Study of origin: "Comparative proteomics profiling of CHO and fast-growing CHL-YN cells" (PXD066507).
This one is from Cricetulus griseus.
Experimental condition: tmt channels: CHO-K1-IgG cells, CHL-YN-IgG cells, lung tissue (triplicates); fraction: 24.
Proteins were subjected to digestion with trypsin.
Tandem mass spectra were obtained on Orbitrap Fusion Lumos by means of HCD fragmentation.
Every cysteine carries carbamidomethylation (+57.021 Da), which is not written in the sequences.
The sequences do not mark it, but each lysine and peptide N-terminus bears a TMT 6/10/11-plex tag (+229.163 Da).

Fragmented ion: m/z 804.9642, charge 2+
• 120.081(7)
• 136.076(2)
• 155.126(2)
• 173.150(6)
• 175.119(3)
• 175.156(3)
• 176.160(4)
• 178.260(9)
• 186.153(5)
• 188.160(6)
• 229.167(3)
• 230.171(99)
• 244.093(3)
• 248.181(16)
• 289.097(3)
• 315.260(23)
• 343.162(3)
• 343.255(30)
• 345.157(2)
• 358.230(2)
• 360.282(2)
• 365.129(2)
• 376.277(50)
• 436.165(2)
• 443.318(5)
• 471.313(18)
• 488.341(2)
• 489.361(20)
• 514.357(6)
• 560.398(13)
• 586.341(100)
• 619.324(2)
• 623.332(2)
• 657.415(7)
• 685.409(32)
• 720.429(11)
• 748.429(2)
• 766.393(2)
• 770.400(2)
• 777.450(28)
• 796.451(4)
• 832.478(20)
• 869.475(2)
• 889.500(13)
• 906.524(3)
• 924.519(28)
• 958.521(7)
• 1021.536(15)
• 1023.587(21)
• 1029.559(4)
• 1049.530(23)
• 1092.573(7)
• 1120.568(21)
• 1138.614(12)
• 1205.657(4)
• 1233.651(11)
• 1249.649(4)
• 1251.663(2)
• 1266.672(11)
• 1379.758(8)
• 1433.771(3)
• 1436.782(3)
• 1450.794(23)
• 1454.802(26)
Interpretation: LQDVFGCAIK
Estimated probability: 0.99
Formula: C67[13C]8H123N15[15N]2O19S | Calculated monoisotopic mass: 1607.9111 Da | Mass error: +1.7 ppm | Bonds covered: 9 of 9 | Protein match: Arginine--tRNA ligase, cytoplasmic (RARS1, P37880) | Residues: 81-90 | Organism: Cricetulus griseus
Fragment ions:
• 120.081(7) imm(F)
• 136.076(2) unknown
• 155.126(2) unknown
• 173.150(6) unknown
• 175.119(3) unknown
• 175.156(3) unknown
• 176.160(4) unknown
• 178.260(9) unknown
• 186.153(5) unknown
• 188.160(6) unknown
• 229.167(3) unknown
• 230.171(99) tag ion
• 244.093(3) internal QD
• 248.181(16) unknown
• 289.097(3) internal GCA
• 315.260(23) a1
• 343.162(3) internal QDV
• 343.255(30) b1
• 345.157(2) internal CAI
• 358.230(2) unknown
• 360.282(2) unknown
• 365.129(2) internal FGC
• 376.277(50) y1
• 436.165(2) internal FGCA
• 443.318(5) a2
• 471.313(18) b2
• 488.341(2) unknown
• 489.361(20) y2
• 514.357(6) unknown
• 560.398(13) y3
• 586.341(100) b3
• 619.324(2) unknown
• 623.332(2) unknown
• 657.415(7) a4
• 685.409(32) b4
• 720.429(11) y4
• 748.429(2) unknown
• 766.393(2) unknown
• 770.400(2) unknown
• 777.450(28) y5
• 796.451(4) precursor-NH3^2
• 832.478(20) b5
• 869.475(2) unknown
• 889.500(13) b6
• 906.524(3) unknown
• 924.519(28) y6
• 958.521(7) unknown
• 1021.536(15) a7
• 1023.587(21) y7
• 1029.559(4) unknown
• 1049.530(23) b7
• 1092.573(7) a8
• 1120.568(21) b8
• 1138.614(12) y8
• 1205.657(4) a9
• 1233.651(11) b9
• 1249.649(4) y9-NH3
• 1251.663(2) unknown
• 1266.672(11) y9
• 1379.758(8) unknown
• 1433.771(3) unknown
• 1436.782(3) unknown
• 1450.794(23) unknown
• 1454.802(26) unknown